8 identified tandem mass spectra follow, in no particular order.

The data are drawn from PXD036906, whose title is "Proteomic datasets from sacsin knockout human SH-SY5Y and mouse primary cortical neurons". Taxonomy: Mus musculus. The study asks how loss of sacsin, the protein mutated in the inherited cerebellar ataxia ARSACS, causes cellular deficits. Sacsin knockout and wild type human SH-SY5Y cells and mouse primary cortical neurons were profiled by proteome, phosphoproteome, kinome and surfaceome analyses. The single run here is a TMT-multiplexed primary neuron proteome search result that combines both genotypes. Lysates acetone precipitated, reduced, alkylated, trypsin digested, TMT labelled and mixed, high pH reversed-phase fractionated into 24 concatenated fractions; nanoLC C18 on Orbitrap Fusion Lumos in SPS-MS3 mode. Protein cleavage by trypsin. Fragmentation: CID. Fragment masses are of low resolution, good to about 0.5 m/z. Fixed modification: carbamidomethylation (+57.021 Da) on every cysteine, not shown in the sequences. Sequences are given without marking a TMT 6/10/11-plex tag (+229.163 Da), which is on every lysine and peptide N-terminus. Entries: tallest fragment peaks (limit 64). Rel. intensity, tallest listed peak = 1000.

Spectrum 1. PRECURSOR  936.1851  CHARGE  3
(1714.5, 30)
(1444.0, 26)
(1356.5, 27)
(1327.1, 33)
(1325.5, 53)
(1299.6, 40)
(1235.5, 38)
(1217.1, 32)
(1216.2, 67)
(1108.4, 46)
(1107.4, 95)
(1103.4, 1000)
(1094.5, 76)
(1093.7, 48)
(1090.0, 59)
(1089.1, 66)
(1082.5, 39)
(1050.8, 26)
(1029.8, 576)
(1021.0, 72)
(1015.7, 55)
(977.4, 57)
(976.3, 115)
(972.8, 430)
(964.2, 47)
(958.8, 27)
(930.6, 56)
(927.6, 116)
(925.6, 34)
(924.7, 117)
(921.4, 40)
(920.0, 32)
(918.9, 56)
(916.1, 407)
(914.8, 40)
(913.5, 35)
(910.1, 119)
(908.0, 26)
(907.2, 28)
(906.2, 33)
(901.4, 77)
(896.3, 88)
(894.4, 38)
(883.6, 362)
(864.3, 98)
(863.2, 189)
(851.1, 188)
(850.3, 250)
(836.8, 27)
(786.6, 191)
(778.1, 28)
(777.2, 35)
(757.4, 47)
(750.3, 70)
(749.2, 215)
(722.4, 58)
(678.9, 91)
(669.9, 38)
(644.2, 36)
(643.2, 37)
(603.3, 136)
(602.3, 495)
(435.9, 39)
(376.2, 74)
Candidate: GKPELQSSASQQMLNFPEK (secure)
Modified residues: only the fixed ones; Monoisotopic mass: 2805.5304 Da; Precursor error: +1.1 ppm; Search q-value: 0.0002; Protein's organism: Mus musculus; Residues the ladder does not order: G1-S8, P17-E18
Peak labels:
* 376.2 = y1
* 602.3 = y3
* 603.3 = y3 isotope
* 643.2 = b8++
* 678.9 = b9++
* 722.4 = b10++
* 749.2 = y4
* 750.3 = y4 isotope
* 786.6 = b11++
* 850.3 = b12++
* 863.2 = y5
* 864.3 = y5 isotope
* 916.1 = b13++
* 972.8 = b14++
* 976.3 = y6
* 977.4 = y6 isotope
* 1029.8 = b15++
* 1103.4 = b16++
* 1107.4 = y7
* 1108.4 = y7 isotope
* 1216.2 = b18++
* 1235.5 = y8
* 1356.5 = b9

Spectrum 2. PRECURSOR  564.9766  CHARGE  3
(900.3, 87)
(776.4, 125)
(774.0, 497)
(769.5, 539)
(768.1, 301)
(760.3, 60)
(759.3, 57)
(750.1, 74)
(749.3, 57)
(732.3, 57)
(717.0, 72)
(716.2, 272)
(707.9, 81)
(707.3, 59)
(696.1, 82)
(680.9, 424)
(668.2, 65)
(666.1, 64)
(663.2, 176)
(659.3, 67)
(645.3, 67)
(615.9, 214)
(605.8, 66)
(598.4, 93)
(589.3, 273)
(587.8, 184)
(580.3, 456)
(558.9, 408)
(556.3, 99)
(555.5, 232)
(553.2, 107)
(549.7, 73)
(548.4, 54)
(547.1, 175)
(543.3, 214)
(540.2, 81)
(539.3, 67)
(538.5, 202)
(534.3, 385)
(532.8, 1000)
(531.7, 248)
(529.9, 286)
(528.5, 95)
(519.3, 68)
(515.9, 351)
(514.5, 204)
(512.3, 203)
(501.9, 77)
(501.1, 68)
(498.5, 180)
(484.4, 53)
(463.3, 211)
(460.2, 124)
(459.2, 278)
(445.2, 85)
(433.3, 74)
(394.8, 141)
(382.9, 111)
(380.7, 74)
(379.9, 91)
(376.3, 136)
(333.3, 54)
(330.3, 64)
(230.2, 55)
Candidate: GRSEEELEASK (secure)
Modified residues: only the fixed ones; Monoisotopic mass: 1691.9096 Da; Precursor error: -0.9 ppm; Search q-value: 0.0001; Protein's organism: Mus musculus; Residues the ladder does not order: G1-E4
Peak labels:
* 330.3 = b4++
* 376.3 = y1
* 394.8 = b5++
* 459.2 = b6++
* 463.3 = y2
* 512.3 = b3-H2O
* 515.9 = b7++
* 534.3 = y3
* 558.9 = parent-H2O+++
* 580.3 = b8++
* 615.9 = b9++
* 645.3 = y4-H2O
* 663.2 = y4
* 776.4 = y5

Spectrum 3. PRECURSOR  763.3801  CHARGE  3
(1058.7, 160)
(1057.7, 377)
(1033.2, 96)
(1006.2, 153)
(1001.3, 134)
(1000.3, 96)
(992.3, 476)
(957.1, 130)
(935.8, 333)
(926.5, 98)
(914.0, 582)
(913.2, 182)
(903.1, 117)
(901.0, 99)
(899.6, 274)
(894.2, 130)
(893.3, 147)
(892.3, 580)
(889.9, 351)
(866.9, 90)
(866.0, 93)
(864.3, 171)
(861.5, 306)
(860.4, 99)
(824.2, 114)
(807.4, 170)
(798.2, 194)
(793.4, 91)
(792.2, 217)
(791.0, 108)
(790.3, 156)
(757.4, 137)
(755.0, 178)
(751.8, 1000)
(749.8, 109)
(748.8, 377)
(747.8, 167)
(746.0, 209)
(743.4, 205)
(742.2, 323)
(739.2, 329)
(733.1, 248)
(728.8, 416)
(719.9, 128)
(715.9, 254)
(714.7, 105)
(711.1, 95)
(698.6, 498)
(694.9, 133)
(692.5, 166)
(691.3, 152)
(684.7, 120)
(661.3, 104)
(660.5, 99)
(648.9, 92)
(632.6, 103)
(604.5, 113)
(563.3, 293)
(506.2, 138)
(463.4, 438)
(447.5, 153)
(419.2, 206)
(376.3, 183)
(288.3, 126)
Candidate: EQMIYWTDVTTQGSMIR (secure)
Modified residues: only the fixed ones; Monoisotopic mass: 2287.1180 Da; Precursor error: +0.2 ppm; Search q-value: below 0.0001; Protein's organism: Mus musculus; Residues the ladder does not order: E1-D8
Peak labels:
* 288.3 = y2
* 419.2 = y3
* 447.5 = y8++
* 506.2 = y4
* 563.3 = y5
* 648.9 = b8++
* 691.3 = y6
* 698.6 = b9++
* 748.8 = b10++
* 757.4 = parent-H2O+++
* 792.2 = y7
* 793.4 = y7 isotope
* 892.3 = b13++
* 935.8 = b14++
* 992.3 = y9
* 1057.7 = b16++

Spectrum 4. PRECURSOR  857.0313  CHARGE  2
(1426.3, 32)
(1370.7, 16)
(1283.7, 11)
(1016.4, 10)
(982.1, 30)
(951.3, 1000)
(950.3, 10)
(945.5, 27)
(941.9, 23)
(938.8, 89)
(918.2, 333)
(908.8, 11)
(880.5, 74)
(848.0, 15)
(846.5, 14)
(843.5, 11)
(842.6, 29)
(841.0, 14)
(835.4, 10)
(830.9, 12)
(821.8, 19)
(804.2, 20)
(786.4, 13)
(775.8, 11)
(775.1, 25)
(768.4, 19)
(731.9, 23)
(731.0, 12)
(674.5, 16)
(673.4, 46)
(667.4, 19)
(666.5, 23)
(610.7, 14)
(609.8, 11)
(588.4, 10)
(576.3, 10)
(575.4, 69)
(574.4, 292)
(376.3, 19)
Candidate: LSGPLAVEEVLK (probable)
Modified residues: only the fixed ones; Monoisotopic mass: 1712.0490 Da; Precursor error: -0.5 ppm; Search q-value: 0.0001; Protein's organism: Mus musculus; Residues the ladder does not order: L1-A6, E8-K12
Peak labels:
* 768.4 = b6
* 846.5 = y5
* 945.5 = y6

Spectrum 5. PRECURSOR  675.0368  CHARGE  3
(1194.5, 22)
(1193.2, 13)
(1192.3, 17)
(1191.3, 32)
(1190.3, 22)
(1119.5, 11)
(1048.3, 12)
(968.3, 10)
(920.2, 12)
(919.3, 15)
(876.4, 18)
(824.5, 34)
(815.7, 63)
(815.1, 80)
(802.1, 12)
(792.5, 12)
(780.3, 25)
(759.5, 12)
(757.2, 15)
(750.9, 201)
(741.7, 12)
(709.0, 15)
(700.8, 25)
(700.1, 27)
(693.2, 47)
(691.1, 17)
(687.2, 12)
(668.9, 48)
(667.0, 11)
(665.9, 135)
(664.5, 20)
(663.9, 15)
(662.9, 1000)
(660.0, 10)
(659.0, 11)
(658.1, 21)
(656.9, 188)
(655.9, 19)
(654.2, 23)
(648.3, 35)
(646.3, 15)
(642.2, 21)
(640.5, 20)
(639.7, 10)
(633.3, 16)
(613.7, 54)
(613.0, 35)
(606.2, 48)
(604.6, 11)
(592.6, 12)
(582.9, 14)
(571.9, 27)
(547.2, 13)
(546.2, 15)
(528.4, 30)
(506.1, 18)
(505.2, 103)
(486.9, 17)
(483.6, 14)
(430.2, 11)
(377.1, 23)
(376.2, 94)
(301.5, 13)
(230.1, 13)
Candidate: LGAESPSIASTSSTEK (probable)
Modified residues: only the fixed ones; Monoisotopic mass: 2022.0887 Da; Precursor error: -0.0 ppm; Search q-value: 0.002; Protein's organism: Mus musculus; Residues the ladder does not order: L1-A9
Peak labels:
* 376.2 = y1
* 377.1 = y1 isotope
* 505.2 = y2
* 506.1 = y2 isotope
* 528.4 = b9++
* 571.9 = b10++
* 606.2 = y3
* 656.9 = b12-H2O++
* 665.9 = b12++
* 693.2 = y4
* 750.9 = b14-H2O++
* 780.3 = y5
* 815.1 = b15-H2O++
* 824.5 = b15++

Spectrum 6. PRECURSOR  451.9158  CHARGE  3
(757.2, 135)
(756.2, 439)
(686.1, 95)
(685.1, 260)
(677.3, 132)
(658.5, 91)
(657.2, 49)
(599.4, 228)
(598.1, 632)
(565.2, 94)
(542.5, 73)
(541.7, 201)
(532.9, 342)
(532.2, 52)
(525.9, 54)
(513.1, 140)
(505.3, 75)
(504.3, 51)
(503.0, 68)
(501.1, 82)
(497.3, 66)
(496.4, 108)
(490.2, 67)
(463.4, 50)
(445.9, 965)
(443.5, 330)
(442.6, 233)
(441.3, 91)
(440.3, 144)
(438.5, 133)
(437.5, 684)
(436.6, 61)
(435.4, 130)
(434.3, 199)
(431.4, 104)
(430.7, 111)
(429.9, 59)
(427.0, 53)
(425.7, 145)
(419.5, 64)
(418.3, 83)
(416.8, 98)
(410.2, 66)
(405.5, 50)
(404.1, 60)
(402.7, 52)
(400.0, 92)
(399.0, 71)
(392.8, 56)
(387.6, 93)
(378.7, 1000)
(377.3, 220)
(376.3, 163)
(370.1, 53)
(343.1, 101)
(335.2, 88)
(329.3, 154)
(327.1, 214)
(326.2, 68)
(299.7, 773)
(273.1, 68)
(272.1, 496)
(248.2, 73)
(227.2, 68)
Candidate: GLLGDAPNDPR (secure)
Modified residues: only the fixed ones; Monoisotopic mass: 1352.7251 Da; Precursor error: +0.3 ppm; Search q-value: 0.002; Residues the ladder does not order: G1-L2, G4-D5, N8-D9, P10-R11
Peak labels:
* 272.1 = y2
* 299.7 = y5++
* 335.2 = y6++
* 343.1 = b5++
* 378.7 = b6++
* 400.0 = b2
* 427.0 = b7++
* 445.9 = parent-H2O+++
* 501.1 = y4
* 513.1 = b3
* 532.9 = b9-H2O++
* 541.7 = b9++
* 598.1 = y5
* 685.1 = b5
* 686.1 = b5 isotope
* 756.2 = b6
* 757.2 = b6 isotope

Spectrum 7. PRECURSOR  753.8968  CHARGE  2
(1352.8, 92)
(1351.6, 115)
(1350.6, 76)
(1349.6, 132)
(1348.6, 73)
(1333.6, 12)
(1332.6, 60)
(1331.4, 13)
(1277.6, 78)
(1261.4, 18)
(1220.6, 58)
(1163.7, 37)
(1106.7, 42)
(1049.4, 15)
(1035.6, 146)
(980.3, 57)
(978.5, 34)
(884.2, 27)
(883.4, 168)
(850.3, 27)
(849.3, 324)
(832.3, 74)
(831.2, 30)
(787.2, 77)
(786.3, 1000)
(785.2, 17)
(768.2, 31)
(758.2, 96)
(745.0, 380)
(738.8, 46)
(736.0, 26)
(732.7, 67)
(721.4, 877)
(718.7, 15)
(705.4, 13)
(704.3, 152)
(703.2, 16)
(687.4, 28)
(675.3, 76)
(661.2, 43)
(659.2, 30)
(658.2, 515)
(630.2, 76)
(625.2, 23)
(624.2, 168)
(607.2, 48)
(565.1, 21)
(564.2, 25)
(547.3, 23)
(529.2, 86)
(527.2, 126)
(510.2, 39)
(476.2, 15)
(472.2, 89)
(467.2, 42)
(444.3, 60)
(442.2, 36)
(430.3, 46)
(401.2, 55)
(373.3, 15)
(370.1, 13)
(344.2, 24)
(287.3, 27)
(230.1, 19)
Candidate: GGGAGEQPPPPSAR (secure)
Modified residues: only the fixed ones; Monoisotopic mass: 1505.7789 Da; Precursor error: +0.1 ppm; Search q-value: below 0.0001; Protein's organism: Mus musculus; Residues the ladder does not order: P11-A13
Peak labels:
* 344.2 = b2
* 401.2 = b3
* 430.3 = y4
* 444.3 = a4
* 472.2 = b4
* 510.2 = y5-NH3
* 527.2 = y5
* 529.2 = b5
* 607.2 = y6-NH3
* 624.2 = y6
* 625.2 = y6 isotope
* 630.2 = a6
* 658.2 = b6
* 659.2 = b6 isotope
* 703.2 = y7-H2O
* 704.3 = y7-NH3
* 705.4 = y7-NH3 isotope
* 721.4 = y7
* 745.0 = parent-H2O++
* 758.2 = a7
* 786.3 = b7
* 787.2 = b7 isotope
* 832.3 = y8-NH3
* 849.3 = y8
* 850.3 = y8 isotope
* 883.4 = b8
* 884.2 = b8 isotope
* 978.5 = y9
* 980.3 = b9
* 1035.6 = y10
* 1220.6 = y13
* 1332.6 = b13
* 1333.6 = b13 isotope

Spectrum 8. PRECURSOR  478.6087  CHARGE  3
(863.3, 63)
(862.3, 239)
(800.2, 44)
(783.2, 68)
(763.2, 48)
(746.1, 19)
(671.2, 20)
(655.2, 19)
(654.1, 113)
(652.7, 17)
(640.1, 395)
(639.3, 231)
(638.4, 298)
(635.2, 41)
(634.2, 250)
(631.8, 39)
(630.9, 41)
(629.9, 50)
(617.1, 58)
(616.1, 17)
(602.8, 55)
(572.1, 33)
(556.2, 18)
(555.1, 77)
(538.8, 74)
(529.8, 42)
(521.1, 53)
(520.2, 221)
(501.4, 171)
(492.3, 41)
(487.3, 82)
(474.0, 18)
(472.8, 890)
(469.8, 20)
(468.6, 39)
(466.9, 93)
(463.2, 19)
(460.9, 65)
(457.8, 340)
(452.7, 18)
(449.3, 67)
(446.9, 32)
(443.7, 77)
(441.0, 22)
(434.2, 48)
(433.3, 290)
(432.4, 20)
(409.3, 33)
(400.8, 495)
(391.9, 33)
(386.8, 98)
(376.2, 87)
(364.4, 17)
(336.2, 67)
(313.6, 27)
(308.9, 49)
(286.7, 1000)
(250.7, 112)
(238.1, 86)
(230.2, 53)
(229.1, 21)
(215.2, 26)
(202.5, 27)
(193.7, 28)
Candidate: RADVENSGK (secure)
Modified residues: only the fixed ones; Monoisotopic mass: 1432.8040 Da; Precursor error: +0.2 ppm; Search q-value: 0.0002; Protein's organism: Mus musculus; Residues the ladder does not order: R1-D3
Peak labels:
* 286.7 = b3++
* 336.2 = b4++
* 376.2 = y1
* 400.8 = b5++
* 433.3 = y2
* 434.2 = y2 isotope
* 457.8 = b6++
* 472.8 = parent-H2O+++
* 501.4 = b7++
* 520.2 = y3
* 521.1 = y3 isotope
* 529.8 = b8++
* 572.1 = b3
* 634.2 = y4
* 635.2 = y4 isotope
* 671.2 = b4
* 763.2 = y5
* 800.2 = b5
* 862.3 = y6
* 863.3 = y6 isotope